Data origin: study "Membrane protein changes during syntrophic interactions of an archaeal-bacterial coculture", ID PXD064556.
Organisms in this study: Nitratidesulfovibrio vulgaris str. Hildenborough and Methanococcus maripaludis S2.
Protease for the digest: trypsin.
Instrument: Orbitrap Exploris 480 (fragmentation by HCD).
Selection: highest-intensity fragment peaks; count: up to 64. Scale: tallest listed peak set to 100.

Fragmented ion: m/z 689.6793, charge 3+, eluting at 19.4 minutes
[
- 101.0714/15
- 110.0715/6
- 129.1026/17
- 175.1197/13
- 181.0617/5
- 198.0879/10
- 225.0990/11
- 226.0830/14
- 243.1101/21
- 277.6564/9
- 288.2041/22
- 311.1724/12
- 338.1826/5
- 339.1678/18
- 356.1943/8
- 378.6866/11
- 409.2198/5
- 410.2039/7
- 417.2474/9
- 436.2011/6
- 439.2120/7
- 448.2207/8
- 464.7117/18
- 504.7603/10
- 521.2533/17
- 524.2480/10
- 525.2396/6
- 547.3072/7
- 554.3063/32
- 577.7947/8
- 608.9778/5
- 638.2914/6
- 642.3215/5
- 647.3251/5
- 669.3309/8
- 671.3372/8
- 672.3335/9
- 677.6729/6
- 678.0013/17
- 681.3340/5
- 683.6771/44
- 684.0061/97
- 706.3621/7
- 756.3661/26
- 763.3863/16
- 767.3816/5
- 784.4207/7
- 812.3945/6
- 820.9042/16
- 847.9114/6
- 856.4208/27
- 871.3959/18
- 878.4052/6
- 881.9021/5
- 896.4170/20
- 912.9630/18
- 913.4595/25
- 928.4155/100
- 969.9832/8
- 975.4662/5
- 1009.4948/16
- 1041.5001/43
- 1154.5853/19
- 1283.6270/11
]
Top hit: QNLADNKELLGDSDHEIR
Match confidence: 99%
Formula: C85H139N27O33; Mass error: +6.4 ppm; Cleavages seen: 17 of 17; Source protein: Peptide chain release factor 1 (prfA, Q727E1); Location: 56-73; Organism: Nitratidesulfovibrio vulgaris; Order not fixed by the main ion series: none
Annotation: 928.4155 y8 | 684.0061 prec-17^3 | 683.6771 prec-18^3 | 1041.5001 y9 | 554.3063 y4 | 856.4208 y15^2 | 756.3661 y6 | 913.4595 y16^2 isotope | 288.2041 y2 | 243.1101 b2 | 896.4170 b8-17 | 1154.5853 y10 | 464.7117 y8^2 | 912.9630 y16^2 | 871.3959 y7 | 339.1678 b3-17 | 521.2533 y9^2 | 763.3863 y13^2 | 820.9042 y14^2 | 1009.4948 b9-17 | 101.0714 a1 | 226.0830 b2-17 | 175.1197 y1 | 225.0990 b2-18 | 378.6866 y6^2 | 1283.6270 y11 | 504.7603 b9-18^2 | 524.2480 b5-18 | 277.6564 y4^2 | 417.2474 y3 | 356.1943 b3 | 969.9832 y17^2 | 669.3309 y5 | 577.7947 y10^2 | 448.2207 b8-18^2 | 410.2039 b4-17 | 706.3621 y12^2 | 847.9114 y15-17^2 | 812.3945 y14-17^2 | 110.0715 imm(H) | 436.2011 y7^2 | 638.2914 b6-18 | 338.1826 b3-18 | 608.9778 y16^3 | 647.3251 b12-18^2 | 642.3215 y11^2 | 409.2198 b4-18 | 881.9021 b16-17^2